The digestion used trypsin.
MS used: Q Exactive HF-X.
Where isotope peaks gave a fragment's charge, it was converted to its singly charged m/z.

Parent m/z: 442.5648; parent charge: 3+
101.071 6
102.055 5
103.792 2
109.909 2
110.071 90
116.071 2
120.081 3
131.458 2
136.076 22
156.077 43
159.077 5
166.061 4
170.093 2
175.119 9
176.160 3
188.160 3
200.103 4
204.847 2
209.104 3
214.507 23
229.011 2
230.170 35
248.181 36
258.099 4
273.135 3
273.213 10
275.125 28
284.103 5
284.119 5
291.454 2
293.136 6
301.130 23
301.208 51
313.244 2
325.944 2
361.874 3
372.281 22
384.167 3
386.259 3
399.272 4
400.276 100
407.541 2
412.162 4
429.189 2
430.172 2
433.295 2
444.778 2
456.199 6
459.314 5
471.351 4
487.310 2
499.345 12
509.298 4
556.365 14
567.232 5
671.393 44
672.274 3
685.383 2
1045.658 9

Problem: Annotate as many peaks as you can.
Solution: 156.08 (y1 +H); 293.14 (y2 +H); 456.20 (y3 +Y); 301.21 (b1 +[+229.1629]-A); 400.28 (b2 +V); 499.35 (b3 +V); 556.37 (b4 +G); 671.39 (b5 +D); 275.13 (y2-H2O); 567.23 (y4-NH3); 284.12 (y4-NH3²⁺); 273.21 (a1); 372.28 (a2); 471.35 (a3); 200.10 (internal AQ); 273.14 (internal YH-CO); 301.13 (internal YH); 429.19 (internal QYH); 101.07 (immonium Q); 110.07 (immonium H); 136.08 (immonium Y); 230.17 (cleaved tag)

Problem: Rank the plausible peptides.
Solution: [+229.1629]-AVVGDAQYHH
How sure: firm